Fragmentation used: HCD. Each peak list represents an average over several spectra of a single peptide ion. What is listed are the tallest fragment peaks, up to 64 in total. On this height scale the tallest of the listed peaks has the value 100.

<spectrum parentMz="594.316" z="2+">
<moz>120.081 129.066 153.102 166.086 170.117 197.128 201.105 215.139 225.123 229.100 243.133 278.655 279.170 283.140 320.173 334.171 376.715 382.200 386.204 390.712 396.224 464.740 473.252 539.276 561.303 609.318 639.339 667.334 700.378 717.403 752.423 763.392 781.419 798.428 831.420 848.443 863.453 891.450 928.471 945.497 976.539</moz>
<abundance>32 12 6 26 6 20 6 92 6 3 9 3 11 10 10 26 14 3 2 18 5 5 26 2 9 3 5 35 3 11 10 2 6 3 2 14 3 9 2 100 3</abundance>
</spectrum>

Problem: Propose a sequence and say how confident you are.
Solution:
  EIPMRPGQLF, very high

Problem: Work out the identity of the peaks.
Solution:
m/z 120.081: F immonium
m/z 166.086: y1
m/z 201.105: int(PM-CO)
m/z 215.139: a2
m/z 225.123: b2-H2O
m/z 229.100: int(PM)
m/z 243.133: b2
m/z 279.170: y2
m/z 283.140: int(PGQ)
m/z 382.200: b7-H2O^2+
m/z 396.224: int(PGQL)
m/z 464.740: y8-NH3^2+
m/z 473.252: y8^2+
m/z 539.276: int(PMRPG)
m/z 561.303: y5
m/z 609.318: b5-H2O
m/z 667.334: int(PMRPGQ)
m/z 700.378: y6-NH3
m/z 717.403: y6
m/z 763.392: b7-H2O
m/z 831.420: y7-NH3
m/z 848.443: y7
m/z 891.450: b8-H2O
m/z 928.471: y8-NH3
m/z 945.497: y8

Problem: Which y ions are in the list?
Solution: y1, y2, y5, y6, y7 and y8.